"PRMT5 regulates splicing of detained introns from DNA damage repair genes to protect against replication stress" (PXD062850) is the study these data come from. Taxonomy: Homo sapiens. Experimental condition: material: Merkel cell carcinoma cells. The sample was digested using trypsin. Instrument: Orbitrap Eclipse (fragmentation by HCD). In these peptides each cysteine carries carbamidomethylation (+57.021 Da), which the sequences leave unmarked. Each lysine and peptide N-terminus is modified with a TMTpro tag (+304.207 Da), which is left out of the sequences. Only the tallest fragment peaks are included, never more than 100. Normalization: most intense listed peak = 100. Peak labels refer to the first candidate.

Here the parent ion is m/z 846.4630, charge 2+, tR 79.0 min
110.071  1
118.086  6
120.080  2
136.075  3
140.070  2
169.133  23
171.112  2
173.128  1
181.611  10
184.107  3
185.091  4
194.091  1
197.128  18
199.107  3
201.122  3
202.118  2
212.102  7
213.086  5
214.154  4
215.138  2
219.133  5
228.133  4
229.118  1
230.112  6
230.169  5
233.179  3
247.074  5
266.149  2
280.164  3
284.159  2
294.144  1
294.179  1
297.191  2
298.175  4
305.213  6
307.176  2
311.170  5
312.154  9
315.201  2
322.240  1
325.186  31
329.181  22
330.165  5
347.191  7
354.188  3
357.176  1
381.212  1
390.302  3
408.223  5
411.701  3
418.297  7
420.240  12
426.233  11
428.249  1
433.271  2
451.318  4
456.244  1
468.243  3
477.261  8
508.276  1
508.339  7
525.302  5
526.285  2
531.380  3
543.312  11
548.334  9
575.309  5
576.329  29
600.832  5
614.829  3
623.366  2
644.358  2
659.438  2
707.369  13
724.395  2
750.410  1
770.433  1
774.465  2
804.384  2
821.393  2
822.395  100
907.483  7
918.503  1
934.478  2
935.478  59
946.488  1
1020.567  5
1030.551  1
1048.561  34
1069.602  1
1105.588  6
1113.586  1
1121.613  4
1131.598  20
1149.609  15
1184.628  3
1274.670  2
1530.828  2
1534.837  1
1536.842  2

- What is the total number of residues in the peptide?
  13 residues.

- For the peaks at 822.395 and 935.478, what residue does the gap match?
  Subtraction gives 113.083, which matches the residue mass of leucine or isoleucine (L/I) (113.084).

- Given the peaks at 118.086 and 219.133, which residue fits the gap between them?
  Gap: 101.047 | Match: threonine (T) | Residue mass: 101.048

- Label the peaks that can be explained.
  {"118.086": "y1", "169.133": "internal PV-CO", "171.112": "internal TP-CO", "197.128": "internal PV", "199.107": "internal TP", "201.122": "y2-H2O", "202.118": "internal QT-CO", "212.102": "internal QT-H2O", "215.138": "internal LT", "219.133": "y2", "228.133": "internal VQ", "229.118": "internal DL", "230.112": "internal QT", "247.074": "internal MD", "280.164": "internal TPV-H2O", "298.175": "internal TPV", "305.213": "tag ion", "325.186": "internal PVQ", "329.181": "y3-H2O", "330.165": "y3-NH3", "347.191": "y3", "420.240": "b1", "426.233": "internal TPVQ", "428.249": "y4-H2O", "477.261": "b2", "525.302": "y5-H2O", "526.285": "y5-NH3", "543.312": "y5", "548.334": "a3", "576.329": "b3", "644.358": "y6", "707.369": "b4", "804.384": "b5-H2O", "822.395": "b5", "907.483": "a6", "935.478": "b6", "1020.567": "a7", "1030.551": "b7-H2O", "1048.561": "b7", "1121.613": "a8", "1131.598": "b8-H2O", "1149.609": "b8"}

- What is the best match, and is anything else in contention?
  {"DGVMDLLTPVQTV": "very high"}

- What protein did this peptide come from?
  Probable proline--tRNA ligase, mitochondrial (PARS2, Q7L3T8), residues 463 to 475.

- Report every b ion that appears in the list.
  b1, b2, b3, b4, b5, b6, b7 and b8.

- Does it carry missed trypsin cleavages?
  Count: 0.

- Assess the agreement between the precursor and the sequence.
  By calculation the m/z is 846.4641, which means an error of -1.3 ppm.